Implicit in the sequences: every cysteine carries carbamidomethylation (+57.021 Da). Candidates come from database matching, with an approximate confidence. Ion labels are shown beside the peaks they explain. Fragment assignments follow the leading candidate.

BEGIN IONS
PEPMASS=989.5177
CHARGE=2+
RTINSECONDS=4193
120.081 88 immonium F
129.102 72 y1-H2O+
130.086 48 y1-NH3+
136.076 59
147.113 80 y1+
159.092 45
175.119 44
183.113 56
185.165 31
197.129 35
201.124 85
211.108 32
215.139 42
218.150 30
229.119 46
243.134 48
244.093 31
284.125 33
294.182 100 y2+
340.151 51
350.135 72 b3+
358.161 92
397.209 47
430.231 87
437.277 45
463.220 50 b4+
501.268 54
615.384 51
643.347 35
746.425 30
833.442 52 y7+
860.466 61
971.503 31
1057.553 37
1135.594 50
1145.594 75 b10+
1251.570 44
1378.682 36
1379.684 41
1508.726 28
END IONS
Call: SDFIIAINRDPEAEIFK, 90%
Calculated monoisotopic mass: 1977.0207 Da; Error: +0.1 ppm; Neutral mass: 1977.021 Da; Residues the ladder does not order: S1-F3, I5-D10, P11-I15

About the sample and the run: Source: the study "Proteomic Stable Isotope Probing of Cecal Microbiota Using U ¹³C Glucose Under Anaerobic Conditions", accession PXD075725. The protease used was trypsin. The mass spectrometer used was Orbitrap Fusion Lumos, with HCD as the fragmentation method.